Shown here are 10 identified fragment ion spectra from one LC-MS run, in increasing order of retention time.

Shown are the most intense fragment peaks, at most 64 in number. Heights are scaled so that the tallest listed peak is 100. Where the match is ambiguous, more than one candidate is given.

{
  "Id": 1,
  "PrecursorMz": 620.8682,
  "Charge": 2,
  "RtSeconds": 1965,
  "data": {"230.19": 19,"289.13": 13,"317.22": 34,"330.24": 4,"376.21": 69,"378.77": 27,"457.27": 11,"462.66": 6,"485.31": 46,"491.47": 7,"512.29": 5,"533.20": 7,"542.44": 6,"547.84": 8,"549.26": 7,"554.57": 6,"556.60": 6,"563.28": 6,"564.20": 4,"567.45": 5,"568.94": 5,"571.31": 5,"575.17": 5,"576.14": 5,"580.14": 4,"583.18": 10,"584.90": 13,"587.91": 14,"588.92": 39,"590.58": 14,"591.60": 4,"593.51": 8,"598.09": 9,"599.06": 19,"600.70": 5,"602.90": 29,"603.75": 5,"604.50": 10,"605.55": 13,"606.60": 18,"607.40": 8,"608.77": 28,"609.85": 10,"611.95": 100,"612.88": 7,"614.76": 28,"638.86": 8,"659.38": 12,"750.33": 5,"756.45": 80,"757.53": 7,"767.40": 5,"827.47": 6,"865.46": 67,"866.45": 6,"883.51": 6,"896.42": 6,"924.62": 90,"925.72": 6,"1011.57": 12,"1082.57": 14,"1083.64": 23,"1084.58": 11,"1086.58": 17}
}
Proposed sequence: (+229.16)-SPAPPADK(+229.16) [0.99]
From protein: Nuclear receptor corepressor 2 (NCOR2, Q9Y618)
Neutral mass: 1239.722 Da
Fragment ions: y1 (376.21), y4 (659.38), y4++ (330.24), y5 (756.45), y5++ (378.77), y6 (827.47), y7 (924.62), b1 (317.22), b3 (485.31), b6 (750.33), b7 (865.46), a1 (289.13), a3 (457.27), p-H2O++ (611.95), y5 M+1 (757.53), b7 M+1 (866.45), y7 M+1 (925.72)

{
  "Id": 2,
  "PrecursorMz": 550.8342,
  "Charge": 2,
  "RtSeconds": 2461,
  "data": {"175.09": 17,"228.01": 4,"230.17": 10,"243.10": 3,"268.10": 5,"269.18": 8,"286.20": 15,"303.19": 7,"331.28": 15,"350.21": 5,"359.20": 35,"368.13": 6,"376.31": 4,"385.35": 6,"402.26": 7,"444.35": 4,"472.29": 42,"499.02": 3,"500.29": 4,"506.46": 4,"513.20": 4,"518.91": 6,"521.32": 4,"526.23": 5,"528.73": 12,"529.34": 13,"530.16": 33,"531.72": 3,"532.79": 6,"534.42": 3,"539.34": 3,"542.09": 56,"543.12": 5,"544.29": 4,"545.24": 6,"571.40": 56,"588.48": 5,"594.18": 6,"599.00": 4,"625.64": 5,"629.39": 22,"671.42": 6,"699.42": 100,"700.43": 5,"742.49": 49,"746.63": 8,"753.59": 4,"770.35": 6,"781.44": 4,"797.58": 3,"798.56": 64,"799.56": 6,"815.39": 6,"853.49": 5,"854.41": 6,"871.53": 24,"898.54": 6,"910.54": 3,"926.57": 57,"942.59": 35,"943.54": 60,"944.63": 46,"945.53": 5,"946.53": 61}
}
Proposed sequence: (+229.16)-ELVQVQR [0.99]
From protein: 3'-5' exoribonuclease HELZ2 (HELZ2, Q9BYK8)
Neutral mass: 1099.654 Da
Fragment ions: y1 (175.09), y2 (303.19), y3 (402.26), y4 (530.16), y5 (629.39), y6 (742.49), b1 (359.20), b2 (472.29), b3 (571.40), b4 (699.42), b5 (798.56), b6 (926.57), y2-NH3 (286.20), b5-NH3 (781.44), a1 (331.28), a2 (444.35), a4 (671.42), a6 (898.54), p-H2O++ (542.09), b4 M+1 (700.43), b5 M+1 (799.56)

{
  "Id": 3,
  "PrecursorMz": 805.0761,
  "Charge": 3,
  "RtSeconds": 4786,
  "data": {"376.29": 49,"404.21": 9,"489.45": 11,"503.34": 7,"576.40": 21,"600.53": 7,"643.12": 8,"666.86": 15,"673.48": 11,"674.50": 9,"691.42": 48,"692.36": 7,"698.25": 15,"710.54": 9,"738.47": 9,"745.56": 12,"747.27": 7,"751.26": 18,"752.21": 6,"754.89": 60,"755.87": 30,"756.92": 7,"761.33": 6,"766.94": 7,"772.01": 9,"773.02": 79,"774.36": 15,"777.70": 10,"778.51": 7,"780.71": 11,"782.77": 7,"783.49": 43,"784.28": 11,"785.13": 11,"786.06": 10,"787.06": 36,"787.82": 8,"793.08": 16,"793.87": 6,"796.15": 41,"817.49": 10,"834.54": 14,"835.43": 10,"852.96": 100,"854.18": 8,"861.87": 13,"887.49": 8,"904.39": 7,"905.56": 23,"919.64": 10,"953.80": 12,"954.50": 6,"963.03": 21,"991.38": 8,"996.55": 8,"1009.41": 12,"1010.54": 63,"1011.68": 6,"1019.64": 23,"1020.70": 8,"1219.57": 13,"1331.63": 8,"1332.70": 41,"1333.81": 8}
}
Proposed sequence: (+229.16)-TEDNQSSEM(+15.99)QLTIDSLK(+229.16) [0.99]
From protein: Soluble lamin-associated protein of 75 kDa (FAM169A, Q9Y6X4)
Neutral mass: 2412.206 Da
Fragment ions: y1 (376.29), y2 (489.45), y3 (576.40), y4 (691.42), y6 (905.56), b5 (817.49), b6 (904.39), b7 (991.38), b10++ (698.25), b11++ (754.89), b13++ (861.87), b14++ (919.64), b15++ (963.03), b16++ (1019.64), y4-H2O (673.48), b13-H2O++ (852.96), b16-H2O++ (1010.54), y4 M+1 (692.36)

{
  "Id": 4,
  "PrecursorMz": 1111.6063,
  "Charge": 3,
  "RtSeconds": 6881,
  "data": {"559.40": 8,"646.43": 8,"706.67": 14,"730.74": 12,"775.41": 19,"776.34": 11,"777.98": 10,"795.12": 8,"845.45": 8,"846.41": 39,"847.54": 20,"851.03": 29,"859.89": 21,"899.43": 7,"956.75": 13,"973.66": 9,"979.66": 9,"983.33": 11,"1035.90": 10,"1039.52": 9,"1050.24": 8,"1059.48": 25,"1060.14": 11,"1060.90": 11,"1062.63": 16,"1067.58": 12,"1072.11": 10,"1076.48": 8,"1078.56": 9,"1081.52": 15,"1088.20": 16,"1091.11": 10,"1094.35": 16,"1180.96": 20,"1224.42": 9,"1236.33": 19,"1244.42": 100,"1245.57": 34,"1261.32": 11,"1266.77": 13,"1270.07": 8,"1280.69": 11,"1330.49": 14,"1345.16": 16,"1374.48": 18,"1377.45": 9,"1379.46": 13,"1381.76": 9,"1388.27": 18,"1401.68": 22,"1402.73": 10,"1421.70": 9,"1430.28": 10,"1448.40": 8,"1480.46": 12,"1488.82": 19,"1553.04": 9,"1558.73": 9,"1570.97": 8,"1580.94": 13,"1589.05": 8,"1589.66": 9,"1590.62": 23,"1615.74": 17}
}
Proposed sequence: (+229.16)-ETVSEAPPLLFSDEEEK(+229.16)EAQLGVK(+229.16) [0.99]
Neutral mass: 3331.797 Da
Fragment ions: y7 (973.66), y10 (1589.05), y10++ (795.12), y18++ (1244.42), b3 (559.40), b4 (646.43), b5 (775.41), b6 (846.41), b10 (1266.77), b13 (1615.74), b17++ (1180.96), b19++ (1280.69), b20++ (1345.16), b21++ (1401.68), y10-H2O (1570.97), b5 M+1 (776.34), b6 M+1 (847.54)

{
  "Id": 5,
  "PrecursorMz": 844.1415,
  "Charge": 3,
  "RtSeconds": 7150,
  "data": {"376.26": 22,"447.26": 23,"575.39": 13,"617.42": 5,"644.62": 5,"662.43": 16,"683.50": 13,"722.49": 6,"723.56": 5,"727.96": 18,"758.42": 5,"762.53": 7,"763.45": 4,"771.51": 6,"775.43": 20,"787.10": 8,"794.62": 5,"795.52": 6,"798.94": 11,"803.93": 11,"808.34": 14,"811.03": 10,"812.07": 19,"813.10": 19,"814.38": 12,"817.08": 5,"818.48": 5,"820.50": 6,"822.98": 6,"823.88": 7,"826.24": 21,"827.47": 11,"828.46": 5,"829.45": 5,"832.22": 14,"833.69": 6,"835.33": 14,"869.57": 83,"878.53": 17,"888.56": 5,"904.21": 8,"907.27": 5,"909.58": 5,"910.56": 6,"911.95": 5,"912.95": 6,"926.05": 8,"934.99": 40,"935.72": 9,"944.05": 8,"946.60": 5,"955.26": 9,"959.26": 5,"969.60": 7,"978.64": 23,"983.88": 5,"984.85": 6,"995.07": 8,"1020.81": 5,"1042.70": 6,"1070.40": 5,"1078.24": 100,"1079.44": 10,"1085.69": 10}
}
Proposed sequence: (+229.16)-LENSPVENVTAASTLLSQAK(+229.16) [0.90]
From protein: N-acetyltransferase ESCO1 (ESCO1, Q5FWF5)
Neutral mass: 2529.403 Da
Fragment ions: y1 (376.26), y2 (447.26), y3 (575.39), y4 (662.43), y5 (775.43), y6 (888.56), b12++ (727.96), b13++ (771.51), b15++ (878.53), b16++ (934.99), b17++ (978.64), b18++ (1042.70), b19++ (1078.24), y19-H2O++ (1085.69), b11-H2O++ (683.50), b14-H2O++ (813.10), b16-H2O++ (926.05), b6 or b15-H2O++ (869.57)

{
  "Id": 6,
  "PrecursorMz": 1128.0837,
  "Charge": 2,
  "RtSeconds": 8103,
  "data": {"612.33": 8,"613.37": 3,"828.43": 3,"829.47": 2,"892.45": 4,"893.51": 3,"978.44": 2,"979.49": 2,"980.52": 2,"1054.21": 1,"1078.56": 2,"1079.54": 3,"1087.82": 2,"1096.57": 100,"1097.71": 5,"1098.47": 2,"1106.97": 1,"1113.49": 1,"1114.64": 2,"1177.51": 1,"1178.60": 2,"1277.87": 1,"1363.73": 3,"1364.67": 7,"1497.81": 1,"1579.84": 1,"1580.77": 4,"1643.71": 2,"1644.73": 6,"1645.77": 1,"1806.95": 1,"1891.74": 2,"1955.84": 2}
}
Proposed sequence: (+229.16)-APVDFGYVGIDSILEQM(+15.99)R [0.90]
From protein: Septin-9 (SEPTIN9, Q9UHD8)
Neutral mass: 2254.153 Da
Fragment ions: y7 (892.45), y14 (1643.71), b4 (612.33), b7 (979.49), b8 (1078.56), b11 (1363.73), b4 M+1 (613.37), y7 M+1 (893.51)

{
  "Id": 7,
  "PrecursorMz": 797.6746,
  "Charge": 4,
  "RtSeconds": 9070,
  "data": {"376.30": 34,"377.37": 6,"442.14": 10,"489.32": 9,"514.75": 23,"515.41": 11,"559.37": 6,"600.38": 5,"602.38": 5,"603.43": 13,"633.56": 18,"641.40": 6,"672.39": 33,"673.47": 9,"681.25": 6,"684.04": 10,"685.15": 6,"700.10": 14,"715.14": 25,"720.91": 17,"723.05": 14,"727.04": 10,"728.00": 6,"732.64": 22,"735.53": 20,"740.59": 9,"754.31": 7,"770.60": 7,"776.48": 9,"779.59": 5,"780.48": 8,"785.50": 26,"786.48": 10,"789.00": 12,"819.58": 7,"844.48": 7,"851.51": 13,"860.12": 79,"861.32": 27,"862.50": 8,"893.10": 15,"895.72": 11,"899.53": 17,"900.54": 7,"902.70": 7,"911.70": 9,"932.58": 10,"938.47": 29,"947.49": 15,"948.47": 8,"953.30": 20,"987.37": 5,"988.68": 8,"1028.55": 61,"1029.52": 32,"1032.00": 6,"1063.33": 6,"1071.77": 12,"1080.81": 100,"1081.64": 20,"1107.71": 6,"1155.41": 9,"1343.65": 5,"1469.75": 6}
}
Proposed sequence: (+229.16)-DDVILNEPSADAPAALYQTIEENIK(+229.16) [0.99]
From protein: Integral membrane protein 2B (ITM2B, Q9Y287)
Neutral mass: 3186.669 Da
Fragment ions: y1 (376.30), y2 (489.32), y3 (603.43), y8++ (602.38), y9++ (684.04), y10++ (740.59), y13++ (860.12), y14++ (895.72), y15++ (953.30), y16++ (988.68), y17++ (1032.00), y18++ (1080.81), b3 (559.37), b4 (672.39), b5 (785.50), b6 (899.53), b7 (1028.55), b11++ (700.10), b12 (1469.75), b12++ (735.53), b14++ (819.58), b16++ (911.70), y5-NH3 (844.48), y18-H2O++ (1071.77), b2-H2O (442.14), b16-H2O++ (902.70), y1 M+1 (377.37), b4 M+1 (673.47), b5 M+1 (786.48), b6 M+1 (900.54), b7 M+1 (1029.52)

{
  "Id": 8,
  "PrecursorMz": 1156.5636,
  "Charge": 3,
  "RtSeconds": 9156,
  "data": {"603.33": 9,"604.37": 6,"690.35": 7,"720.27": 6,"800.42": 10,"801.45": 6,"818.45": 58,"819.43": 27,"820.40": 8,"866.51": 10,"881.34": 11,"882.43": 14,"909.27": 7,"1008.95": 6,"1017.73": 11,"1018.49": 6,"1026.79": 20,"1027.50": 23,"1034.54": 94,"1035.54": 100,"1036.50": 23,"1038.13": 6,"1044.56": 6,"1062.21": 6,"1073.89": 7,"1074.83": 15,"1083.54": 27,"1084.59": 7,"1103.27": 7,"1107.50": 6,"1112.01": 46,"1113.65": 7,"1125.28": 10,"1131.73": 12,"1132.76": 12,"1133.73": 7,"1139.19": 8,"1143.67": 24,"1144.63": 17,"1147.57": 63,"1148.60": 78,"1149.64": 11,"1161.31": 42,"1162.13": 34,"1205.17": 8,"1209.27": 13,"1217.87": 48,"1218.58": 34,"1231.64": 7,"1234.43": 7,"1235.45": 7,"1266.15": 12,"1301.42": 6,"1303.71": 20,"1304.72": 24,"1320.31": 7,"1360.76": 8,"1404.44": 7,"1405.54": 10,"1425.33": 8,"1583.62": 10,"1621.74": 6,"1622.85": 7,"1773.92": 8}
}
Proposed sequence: (+229.16)-MELSQPEVSEDFEEDGLGVLPAFTSNLER [0.90]
From protein: Protein mono-ADP-ribosyltransferase PARP4 (PARP4, Q9UKK3)
Neutral mass: 3466.669 Da
Fragment ions: y7 (866.51), y9 (1034.54), y10 (1147.57), y12 (1303.71), b3 (603.33), b4 (690.35), b5 (818.45), b7 (1044.56), b8 (1143.67), b12 (1621.74), b16++ (1026.79), b19++ (1161.31), b20++ (1217.87), b21++ (1266.15), b5-H2O (800.42), b7-NH3 (1027.50), b16-H2O++ (1017.73), b5 M+1 (819.43), b8 M+1 (1144.63), b12 M+1 (1622.85)

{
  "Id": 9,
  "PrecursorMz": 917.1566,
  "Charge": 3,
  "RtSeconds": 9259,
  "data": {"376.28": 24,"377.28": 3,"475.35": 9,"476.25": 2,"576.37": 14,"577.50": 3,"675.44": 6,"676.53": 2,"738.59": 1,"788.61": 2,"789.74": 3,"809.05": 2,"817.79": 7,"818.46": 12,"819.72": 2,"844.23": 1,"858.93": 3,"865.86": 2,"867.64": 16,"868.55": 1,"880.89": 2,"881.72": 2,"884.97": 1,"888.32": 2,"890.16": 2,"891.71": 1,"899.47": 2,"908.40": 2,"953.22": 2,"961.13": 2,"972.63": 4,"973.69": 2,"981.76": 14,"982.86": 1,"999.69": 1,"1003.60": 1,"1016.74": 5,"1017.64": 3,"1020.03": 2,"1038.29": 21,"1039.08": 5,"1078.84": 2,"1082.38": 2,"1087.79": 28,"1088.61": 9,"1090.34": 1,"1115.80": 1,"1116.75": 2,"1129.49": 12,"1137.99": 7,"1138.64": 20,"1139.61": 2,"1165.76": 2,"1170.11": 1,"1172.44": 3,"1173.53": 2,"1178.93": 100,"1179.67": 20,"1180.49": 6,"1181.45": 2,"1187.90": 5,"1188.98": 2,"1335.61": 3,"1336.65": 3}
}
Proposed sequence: (+229.16)-FADDMYSLYGGNAVVELVTVK(+229.16) [0.99]
From protein: Renin receptor (ATP6AP2, O75787)
Neutral mass: 2748.448 Da
Fragment ions: y1 (376.28), y2 (475.35), y3 (576.37), y4 (675.44), y7 (1016.74), y13++ (789.74), b1 (377.28), b8 (1172.44), b9 (1335.61), b13++ (817.79), b14++ (867.64), b16++ (981.76), b17++ (1038.29), b18++ (1087.79), b19++ (1137.99), b20++ (1187.90), b20-H2O++ (1178.93), b19-H2O++ or b19-NH3++ (1129.49), y2 M+1 (476.25), y3 M+1 (577.50), y4 M+1 (676.53), y7 M+1 (1017.64), b8 M+1 (1173.53), b9 M+1 (1336.65)

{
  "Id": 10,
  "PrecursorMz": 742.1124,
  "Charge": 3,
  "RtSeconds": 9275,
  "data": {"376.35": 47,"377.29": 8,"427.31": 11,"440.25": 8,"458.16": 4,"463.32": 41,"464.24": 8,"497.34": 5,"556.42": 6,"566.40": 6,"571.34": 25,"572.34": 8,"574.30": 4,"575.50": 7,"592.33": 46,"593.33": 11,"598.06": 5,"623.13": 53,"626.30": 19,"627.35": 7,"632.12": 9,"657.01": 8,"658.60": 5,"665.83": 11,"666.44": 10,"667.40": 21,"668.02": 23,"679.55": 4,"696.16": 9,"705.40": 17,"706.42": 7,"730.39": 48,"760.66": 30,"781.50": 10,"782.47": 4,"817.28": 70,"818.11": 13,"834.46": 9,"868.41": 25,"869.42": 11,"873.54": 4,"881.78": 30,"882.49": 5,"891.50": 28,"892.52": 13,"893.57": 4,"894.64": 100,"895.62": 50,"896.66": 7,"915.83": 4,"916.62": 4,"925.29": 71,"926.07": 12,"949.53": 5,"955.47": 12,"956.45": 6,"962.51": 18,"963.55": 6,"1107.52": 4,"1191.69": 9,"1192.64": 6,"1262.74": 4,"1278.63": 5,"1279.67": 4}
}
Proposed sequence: (+229.16)-DLLPLLPGTIAGEIESK(+229.16) [0.99]
From protein: Integrin beta-8 (ITGB8, P26012)
Neutral mass: 2223.315 Da
Fragment ions: y1 (376.35), y2 (463.32), y3 (592.33), y4 (705.40), y5 (834.46), y6 (891.50), y7 (962.51), y11++ (665.83), b2 (458.16), b3 (571.34), b5 (781.50), b6 (894.64), b10 (1262.74), b10++ (632.12), b11++ (667.40), b12++ (696.16), b13++ (760.66), b14++ (817.28), b15++ (881.78), b16++ (925.29), y3-H2O (574.30), y6-H2O (873.54), b2-H2O (440.25), b9-H2O++ (566.40), b10-H2O++ (623.13), y1 M+1 (377.29), y2 M+1 (464.24), b3 M+1 (572.34), y3 M+1 (593.33), y4 M+1 (706.42), b5 M+1 (782.47), y6 M+1 (892.52), b6 M+1 (895.62), y7 M+1 (963.55)

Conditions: The specimen is from Homo sapiens. Conditions of this sample: fraction: 18. Proteins were proteolysed with trypsin. Fragmentation by CID; spectra measured on Orbitrap Fusion Lumos. Fragment masses are of low resolution, good to about 0.5 m/z.